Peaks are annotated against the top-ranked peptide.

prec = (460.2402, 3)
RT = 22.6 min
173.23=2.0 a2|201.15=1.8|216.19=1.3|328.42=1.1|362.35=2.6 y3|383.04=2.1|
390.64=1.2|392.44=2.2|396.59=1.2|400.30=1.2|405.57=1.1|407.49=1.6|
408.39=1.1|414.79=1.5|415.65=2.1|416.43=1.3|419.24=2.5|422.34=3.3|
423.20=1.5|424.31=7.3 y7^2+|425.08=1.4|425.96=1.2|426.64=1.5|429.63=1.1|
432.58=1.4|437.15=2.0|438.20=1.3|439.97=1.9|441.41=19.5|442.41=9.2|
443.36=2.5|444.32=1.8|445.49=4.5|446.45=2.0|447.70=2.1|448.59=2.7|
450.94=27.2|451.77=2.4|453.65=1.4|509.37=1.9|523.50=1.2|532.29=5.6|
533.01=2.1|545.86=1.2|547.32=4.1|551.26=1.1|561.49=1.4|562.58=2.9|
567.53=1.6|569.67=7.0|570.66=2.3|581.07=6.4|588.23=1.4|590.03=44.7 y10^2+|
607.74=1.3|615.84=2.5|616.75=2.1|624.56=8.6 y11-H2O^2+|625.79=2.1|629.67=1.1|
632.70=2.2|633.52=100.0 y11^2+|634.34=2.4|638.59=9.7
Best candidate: ISDSEIKEDSKK, 0.99
Modifications: none | Elemental formula: C57H99N15O24 | Calculated monoisotopic mass: 1377.6987 Da | Error: +0.0 ppm | Share of listed intensity explained: 48% | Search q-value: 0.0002 | Protein match: Foldase protein PrsA (prsA, A6QI23) | Position in protein: 132-143 | Taxon: Staphylococcus aureus | Neutral mass: 1377.699 Da

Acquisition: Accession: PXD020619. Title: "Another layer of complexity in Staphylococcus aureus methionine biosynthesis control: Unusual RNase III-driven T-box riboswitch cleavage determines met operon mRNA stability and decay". Sample: Staphylococcus aureus subsp. aureus str. Newman. The sample was digested using trypsin. Dissociation method: CID. Fragment m/z values are accurate only to about 0.5.